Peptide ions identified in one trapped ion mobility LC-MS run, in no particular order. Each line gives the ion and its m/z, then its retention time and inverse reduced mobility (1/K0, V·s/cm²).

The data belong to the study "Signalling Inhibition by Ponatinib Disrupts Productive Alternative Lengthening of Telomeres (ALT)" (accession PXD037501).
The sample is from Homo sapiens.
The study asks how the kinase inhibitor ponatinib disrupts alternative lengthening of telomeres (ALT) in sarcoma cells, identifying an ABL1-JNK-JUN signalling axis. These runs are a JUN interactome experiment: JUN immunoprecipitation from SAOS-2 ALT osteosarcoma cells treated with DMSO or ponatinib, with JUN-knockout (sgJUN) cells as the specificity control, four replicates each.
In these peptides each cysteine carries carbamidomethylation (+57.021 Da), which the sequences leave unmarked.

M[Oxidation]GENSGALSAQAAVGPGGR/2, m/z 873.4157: 26.1 min, 1/K0 1.014
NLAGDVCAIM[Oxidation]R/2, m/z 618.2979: 34.5 min, 1/K0 0.849
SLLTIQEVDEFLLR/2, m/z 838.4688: 86.4 min, 1/K0 1.042
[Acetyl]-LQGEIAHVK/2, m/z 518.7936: 23.5 min, 1/K0 0.846
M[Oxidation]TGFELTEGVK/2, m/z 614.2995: 38.6 min, 1/K0 0.858
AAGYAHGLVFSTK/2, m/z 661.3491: 29.9 min, 1/K0 0.919
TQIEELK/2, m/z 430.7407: 18.3 min, 1/K0 0.753
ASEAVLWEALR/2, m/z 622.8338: 65.4 min, 1/K0 0.881
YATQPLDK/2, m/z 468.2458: 14.4 min, 1/K0 0.780
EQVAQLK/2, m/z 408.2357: 12.4 min, 1/K0 0.742
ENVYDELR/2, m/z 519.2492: 31.8 min, 1/K0 0.825
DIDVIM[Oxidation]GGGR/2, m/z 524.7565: 30.2 min, 1/K0 0.781
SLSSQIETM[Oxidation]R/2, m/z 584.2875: 21.2 min, 1/K0 0.848
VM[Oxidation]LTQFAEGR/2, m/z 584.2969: 36.2 min, 1/K0 0.842
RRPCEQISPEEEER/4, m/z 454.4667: 12.6 min, 1/K0 0.762
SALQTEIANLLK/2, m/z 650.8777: 77.4 min, 1/K0 0.946
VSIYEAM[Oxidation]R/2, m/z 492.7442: 21.5 min, 1/K0 0.790
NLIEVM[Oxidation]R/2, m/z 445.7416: 25.3 min, 1/K0 0.747
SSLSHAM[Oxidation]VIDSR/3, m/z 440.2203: 15.8 min, 1/K0 0.761
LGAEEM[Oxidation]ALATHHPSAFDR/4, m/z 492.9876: 29.8 min, 1/K0 0.775
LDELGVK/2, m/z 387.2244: 22.2 min, 1/K0 0.705
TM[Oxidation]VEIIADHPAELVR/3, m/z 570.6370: 46.0 min, 1/K0 0.842
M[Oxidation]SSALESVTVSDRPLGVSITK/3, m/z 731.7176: 56.1 min, 1/K0 0.864
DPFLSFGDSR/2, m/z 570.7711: 58.2 min, 1/K0 0.851
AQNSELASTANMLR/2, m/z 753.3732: 40.4 min, 1/K0 0.966
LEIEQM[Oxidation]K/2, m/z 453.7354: 14.8 min, 1/K0 0.762
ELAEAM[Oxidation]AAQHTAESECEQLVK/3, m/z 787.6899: 44.0 min, 1/K0 0.965
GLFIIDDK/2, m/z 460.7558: 55.0 min, 1/K0 0.770
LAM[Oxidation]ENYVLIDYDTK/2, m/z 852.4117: 56.7 min, 1/K0 1.041
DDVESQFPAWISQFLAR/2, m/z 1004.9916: 90.7 min, 1/K0 1.109
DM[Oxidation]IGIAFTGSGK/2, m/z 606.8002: 43.9 min, 1/K0 0.863
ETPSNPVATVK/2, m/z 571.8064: 21.7 min, 1/K0 0.819
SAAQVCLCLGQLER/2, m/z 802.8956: 56.8 min, 1/K0 0.988
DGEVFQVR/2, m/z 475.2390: 30.8 min, 1/K0 0.771
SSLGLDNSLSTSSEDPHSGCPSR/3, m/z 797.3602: 32.6 min, 1/K0 0.933